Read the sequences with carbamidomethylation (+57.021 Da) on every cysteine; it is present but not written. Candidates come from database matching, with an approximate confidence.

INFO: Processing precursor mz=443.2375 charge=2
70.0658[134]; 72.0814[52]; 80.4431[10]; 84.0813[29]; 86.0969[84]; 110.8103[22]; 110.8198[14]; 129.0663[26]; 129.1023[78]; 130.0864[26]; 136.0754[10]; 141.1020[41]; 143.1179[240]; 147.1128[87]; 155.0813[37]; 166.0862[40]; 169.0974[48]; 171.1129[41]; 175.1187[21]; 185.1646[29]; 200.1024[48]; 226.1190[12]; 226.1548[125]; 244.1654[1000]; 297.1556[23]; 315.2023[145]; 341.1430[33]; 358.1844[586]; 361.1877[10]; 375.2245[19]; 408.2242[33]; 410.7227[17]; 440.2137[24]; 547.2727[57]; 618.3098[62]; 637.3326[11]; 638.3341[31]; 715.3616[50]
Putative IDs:
1. GIPAGDVEK, high
Mods: none
Chemical formula: C38H64N10O14
Error: +0.1 ppm
Cleavages seen: 5 of 8
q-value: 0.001
Organism: Psylliodes chrysocephalus
Peak assignments:
147.1128,y1
375.2245,y3
547.2727,y5
618.3098,y6
715.3616,y7
358.1844,y7++
171.1129,b2
129.1023,y1-H2O
130.0864,y1-NH3
143.1179,a2
129.0663,int. AG
141.1020,int. PA-CO
169.0974,int. PA
226.1190,int. PAG
341.1430,int. PAGD
440.2137,int. PAGDV
70.0658,imm(P)
72.0814,imm(V)
84.0813,imm(K-NH3)
86.0969,imm(L/I)

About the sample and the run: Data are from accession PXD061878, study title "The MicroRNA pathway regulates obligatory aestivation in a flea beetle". Species sampled: Psylliodes chrysocephalus. The sample: material: whole body, adult females (pool of 4). Proteins were proteolysed with trypsin. Spectra from Q Exactive, fragmentation method HCD.